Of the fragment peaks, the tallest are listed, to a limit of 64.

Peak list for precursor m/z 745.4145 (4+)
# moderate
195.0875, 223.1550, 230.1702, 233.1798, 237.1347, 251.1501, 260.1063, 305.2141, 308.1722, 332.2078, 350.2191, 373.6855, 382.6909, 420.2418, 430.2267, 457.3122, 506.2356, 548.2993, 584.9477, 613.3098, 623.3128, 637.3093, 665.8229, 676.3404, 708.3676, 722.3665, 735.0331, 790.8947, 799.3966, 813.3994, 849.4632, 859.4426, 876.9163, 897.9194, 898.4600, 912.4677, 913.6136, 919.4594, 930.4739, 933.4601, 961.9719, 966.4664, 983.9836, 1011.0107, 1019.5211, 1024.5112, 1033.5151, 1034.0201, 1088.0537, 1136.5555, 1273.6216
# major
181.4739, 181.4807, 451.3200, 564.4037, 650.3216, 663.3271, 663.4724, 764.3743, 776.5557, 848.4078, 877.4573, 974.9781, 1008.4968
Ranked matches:
* [TMTpro]-DQDTLMQHGIHDGLTVHLVIK[TMTpro]	99%
Molecular formula: C119[13C]14H218N32[15N]4O38S | Error: -0.5 ppm | Share of listed intensity explained: 69% | Cleavages seen: 20 of 20 | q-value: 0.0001 | Protein's organism: Mus musculus
Identified fragments: 195.0875 is internal HG, 223.1550 is internal IH-CO, 237.1347 is internal VH, 251.1501 is internal IH, 260.1063 is internal MQ, 305.2141 is tag ion, 308.1722 is internal HGI, 350.2191 is internal VHL, 420.2418 is b1, 451.3200 is y1, 457.3122 is y5++, 548.2993 is b2, 564.4037 is y2, 584.9477 is b13+++, 637.3093 is b8++, 663.3271 is b3, 663.4724 is y3, 665.8229 is b9++, 722.3665 is b10++, 735.0331 is b17+++, 764.3743 is b4, 776.5557 is y4, 790.8947 is b11++, 848.4078 is b12++, 849.4632 is a5, 859.4426 is b5-H2O, 876.9163 is b13++, 877.4573 is b5, 913.6136 is y5, 933.4601 is b14++, 974.9781 is b15-H2O++, 983.9836 is b15++, 1008.4968 is b6, 1024.5112 is b16-H2O++, 1033.5151 is b16++, 1034.0201 is b16++ isotope, 1136.5555 is b7, 1273.6216 is b8

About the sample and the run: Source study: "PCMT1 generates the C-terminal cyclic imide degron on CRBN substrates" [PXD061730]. The study's record names Homo sapiens and Mus musculus. Urea lysis, reduction and alkylation, methanol-chloroform precipitation, Lys-C/trypsin digestion, TMTpro 16-plex labelling, high-pH reverse-phase fractionation into 20 pooled fractions, LC-MS/MS on an Orbitrap Eclipse. Recorded for this sample: run type: fraction series; material: hippocampus; tmt channels: wild type and Crbn knockout mice (4 each); fraction: 14. The proteins underwent trypsin digestion. Instrument = Orbitrap Eclipse; fragmentation = HCD.